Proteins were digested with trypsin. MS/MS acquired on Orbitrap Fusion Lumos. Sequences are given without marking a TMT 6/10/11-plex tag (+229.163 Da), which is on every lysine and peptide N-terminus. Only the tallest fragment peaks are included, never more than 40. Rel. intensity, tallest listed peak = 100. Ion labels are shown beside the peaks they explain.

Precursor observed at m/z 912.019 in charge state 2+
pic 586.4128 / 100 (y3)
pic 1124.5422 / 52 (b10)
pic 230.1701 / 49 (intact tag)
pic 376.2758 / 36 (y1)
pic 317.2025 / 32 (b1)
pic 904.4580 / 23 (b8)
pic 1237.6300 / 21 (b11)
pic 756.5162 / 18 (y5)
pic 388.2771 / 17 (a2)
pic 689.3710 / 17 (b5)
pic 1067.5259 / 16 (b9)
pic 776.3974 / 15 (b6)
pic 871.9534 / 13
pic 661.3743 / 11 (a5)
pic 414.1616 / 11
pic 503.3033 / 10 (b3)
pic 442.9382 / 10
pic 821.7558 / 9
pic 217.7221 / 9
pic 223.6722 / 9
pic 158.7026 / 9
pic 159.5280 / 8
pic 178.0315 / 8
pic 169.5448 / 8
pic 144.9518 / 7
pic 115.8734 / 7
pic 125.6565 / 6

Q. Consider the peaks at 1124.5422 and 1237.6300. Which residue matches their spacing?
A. It works out to 113.0878, which fits leucine or isoleucine (L/I) (residue mass 113.0841).

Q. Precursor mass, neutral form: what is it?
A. The expression (m/z − 1.00728) × 2 evaluates to 1822.023 Da.

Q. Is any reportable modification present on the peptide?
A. Modifications to report: none.

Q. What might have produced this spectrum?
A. SVSGESAGYGIPLK [0.99]

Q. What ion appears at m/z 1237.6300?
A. The peak at m/z 1237.6300 is assigned to b11, which represents the first 11 residues (SVSGESAGYGI), charge 1+.